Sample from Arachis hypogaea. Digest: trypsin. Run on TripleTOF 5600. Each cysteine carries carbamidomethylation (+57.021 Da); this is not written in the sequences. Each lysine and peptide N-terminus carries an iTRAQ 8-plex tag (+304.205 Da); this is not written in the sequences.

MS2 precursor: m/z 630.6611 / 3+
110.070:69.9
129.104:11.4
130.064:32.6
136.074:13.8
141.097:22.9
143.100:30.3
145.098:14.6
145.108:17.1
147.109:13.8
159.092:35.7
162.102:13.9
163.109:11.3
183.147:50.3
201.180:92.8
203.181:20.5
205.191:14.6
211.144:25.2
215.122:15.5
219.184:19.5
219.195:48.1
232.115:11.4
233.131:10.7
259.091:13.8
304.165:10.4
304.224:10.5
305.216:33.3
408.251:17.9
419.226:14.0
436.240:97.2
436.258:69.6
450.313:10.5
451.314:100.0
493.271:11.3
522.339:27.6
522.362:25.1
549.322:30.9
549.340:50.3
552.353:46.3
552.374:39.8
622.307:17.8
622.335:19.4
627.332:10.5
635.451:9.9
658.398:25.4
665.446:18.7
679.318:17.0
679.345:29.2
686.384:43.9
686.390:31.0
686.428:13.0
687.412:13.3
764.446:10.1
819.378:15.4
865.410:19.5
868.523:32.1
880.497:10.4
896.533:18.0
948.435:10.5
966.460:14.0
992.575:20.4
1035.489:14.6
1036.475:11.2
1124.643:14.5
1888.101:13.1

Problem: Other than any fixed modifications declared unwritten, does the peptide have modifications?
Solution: None.

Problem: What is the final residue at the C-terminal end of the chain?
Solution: Lysine (K).

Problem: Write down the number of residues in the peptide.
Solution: It has 11 residues.

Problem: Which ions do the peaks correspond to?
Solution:
m/z 159.092: imm W
m/z 408.251: a1
m/z 436.258: b1
m/z 451.314: y1
m/z 493.271: b2
m/z 552.374: y2
m/z 622.307: b3
m/z 665.446: y3
m/z 679.345: b4
m/z 865.410: b5
m/z 948.435: b6-H2O
m/z 966.460: b6

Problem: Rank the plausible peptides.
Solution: MGEGWTCVITK [0.99]

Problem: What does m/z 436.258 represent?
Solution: mz=436.258; ion=b1; description=the first residue (M), charge 1+